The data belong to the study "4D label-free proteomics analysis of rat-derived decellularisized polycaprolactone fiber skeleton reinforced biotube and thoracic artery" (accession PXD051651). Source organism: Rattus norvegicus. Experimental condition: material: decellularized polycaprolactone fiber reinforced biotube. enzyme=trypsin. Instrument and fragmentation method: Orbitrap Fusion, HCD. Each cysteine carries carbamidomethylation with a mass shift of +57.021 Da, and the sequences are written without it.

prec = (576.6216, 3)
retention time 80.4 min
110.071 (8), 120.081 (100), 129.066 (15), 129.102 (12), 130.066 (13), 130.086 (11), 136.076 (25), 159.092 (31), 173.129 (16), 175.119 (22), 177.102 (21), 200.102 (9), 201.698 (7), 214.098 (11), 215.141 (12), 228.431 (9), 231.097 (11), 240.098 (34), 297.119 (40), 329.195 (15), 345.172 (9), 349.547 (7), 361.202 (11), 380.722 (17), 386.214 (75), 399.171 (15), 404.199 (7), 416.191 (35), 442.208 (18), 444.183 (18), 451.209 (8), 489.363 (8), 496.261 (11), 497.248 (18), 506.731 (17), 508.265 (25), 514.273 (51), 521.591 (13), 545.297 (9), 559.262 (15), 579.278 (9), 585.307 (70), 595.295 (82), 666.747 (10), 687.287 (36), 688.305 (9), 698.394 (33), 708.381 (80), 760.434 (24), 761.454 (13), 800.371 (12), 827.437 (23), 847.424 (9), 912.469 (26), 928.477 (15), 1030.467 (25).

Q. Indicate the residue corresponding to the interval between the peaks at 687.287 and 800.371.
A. The spacing comes out at 113.084. That corresponds to leucine or isoleucine (L/I), residue mass 113.084.

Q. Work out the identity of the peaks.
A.
- 386.214: y4+
- 585.307: y6+
- 514.273: y5+
- 687.287: b5+
- 698.394: y7+
- 159.092: imm(W)
- 1030.467: b8+
- 827.437: y8+
- 175.119: y1+
- 497.248: y5-NH3+
- 928.477: y9+
- 329.195: y3+
- 800.371: b6+
- 345.172: a2+

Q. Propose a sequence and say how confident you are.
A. WWGQEITELAQGPGR (0.99)

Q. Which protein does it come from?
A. Phospholipase D2 (Pld2, P70498), residues 301 to 315.

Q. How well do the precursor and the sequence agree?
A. The calculated m/z equals 576.6215; accordingly, the error equals +0.1 ppm.

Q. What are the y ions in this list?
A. y1, y3, y4, y5, y6, y7, y8 and y9.

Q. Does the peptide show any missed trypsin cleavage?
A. It has none.